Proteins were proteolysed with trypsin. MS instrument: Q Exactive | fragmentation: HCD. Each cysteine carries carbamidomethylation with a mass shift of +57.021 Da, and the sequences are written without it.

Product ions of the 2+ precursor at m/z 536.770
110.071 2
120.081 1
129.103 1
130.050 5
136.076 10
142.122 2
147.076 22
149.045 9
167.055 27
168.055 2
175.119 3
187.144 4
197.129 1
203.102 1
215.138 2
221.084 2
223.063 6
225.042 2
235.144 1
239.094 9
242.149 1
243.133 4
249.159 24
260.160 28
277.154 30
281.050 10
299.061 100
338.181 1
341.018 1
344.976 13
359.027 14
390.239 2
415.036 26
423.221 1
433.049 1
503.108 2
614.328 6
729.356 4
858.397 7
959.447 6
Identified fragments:
136.076,Imm-Y
175.119,y1
187.144,a2
197.129,b2-H2O
215.138,b2
338.181,y2
614.328,y4
729.356,y5
858.397,y6
959.447,y7
Match: ITEDYLYR - highly likely
Formula: C49H73N11O16 | Monoisotopic mass: 1071.5237 Da | Stretches of unproven order: Y5-L6